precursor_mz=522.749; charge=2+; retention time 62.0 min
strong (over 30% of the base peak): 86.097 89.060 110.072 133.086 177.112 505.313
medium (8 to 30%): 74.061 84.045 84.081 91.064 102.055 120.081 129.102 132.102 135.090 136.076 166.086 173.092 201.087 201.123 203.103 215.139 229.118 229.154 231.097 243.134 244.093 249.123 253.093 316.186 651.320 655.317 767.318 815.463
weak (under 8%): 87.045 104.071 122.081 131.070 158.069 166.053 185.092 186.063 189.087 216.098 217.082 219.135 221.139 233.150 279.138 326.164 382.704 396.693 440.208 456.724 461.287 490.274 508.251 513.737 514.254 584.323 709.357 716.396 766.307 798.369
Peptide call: HDVGVFHSF
Match probability: 90%
Modified residues: none
Chemical formula: C49H65N13O13
Monoisotopic mass: 1043.4825 Da
Fragment assignments:
110.07 Imm-H
120.08 Imm-F
655.32 b6
166.09 y1
253.09 b2
396.69 b7^2+
440.21 b8^2+
508.25 b5

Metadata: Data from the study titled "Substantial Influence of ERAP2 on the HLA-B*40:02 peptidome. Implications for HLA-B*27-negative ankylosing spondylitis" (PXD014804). Source organism: Homo sapiens. Sample details: strain: HMy2.C1R transfected with HLA-B*40:02; material: B lymphoblastoid cells; extract: HLA class I-bound peptides (W6/32 immunoaffinity, acid elution). No enzymatic digestion preceded the measurement of these peptides. Fragmentation by HCD; spectra measured on Q Exactive.